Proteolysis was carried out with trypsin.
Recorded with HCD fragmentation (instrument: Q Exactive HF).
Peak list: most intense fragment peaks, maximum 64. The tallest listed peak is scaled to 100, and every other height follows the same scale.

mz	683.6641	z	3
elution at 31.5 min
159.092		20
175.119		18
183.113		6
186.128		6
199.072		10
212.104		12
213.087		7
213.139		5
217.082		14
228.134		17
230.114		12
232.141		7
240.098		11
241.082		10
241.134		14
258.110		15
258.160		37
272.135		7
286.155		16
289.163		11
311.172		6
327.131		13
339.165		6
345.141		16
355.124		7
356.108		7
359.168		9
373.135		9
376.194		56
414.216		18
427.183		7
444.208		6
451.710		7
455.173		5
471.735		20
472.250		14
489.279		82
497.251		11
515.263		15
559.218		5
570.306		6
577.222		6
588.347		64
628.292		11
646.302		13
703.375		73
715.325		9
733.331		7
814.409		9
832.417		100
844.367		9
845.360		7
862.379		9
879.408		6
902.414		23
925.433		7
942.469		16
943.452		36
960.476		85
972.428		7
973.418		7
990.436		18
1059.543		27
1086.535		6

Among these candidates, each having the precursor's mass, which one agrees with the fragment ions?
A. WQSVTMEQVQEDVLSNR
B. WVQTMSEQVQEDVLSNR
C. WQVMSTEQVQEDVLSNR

B, which is WVQTMSEQVQEDVLSNR.

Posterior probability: 99%
Identified fragments: y7 = 832.42; y8 = 960.48; y4 = 489.28; y6 = 703.38; y5 = 588.35; y3 = 376.19; a2 = 258.16; y8-NH3 = 943.45; y9 = 1059.54; immonium W = 159.09; y8-H2O^2+ = 471.74; b8 = 990.44; b3 = 414.22; y1 = 175.12; internal VQ = 228.13; b2 = 286.16; internal SEQ = 345.14; y8-H2O = 942.47; internal EQ = 258.11; b4 = 515.26; internal SE = 217.08; y4-NH3 = 472.25; b5 = 646.30; internal SEQ-H2O = 327.13; internal QT = 230.11; internal QT-H2O = 212.10; b5-H2O = 628.29; internal EQ-H2O = 240.10; y2 = 289.16; b4-H2O = 497.25; internal SE-H2O = 199.07; y7-H2O = 814.41; internal QED = 373.14; y3-NH3 = 359.17; b6-H2O = 715.33; b7-H2O = 844.37; b7 = 862.38; b6 = 733.33; y2-NH3 = 272.14; internal QED-H2O = 355.12; b8-H2O = 972.43; b8-NH3 = 973.42; internal SEQV = 444.21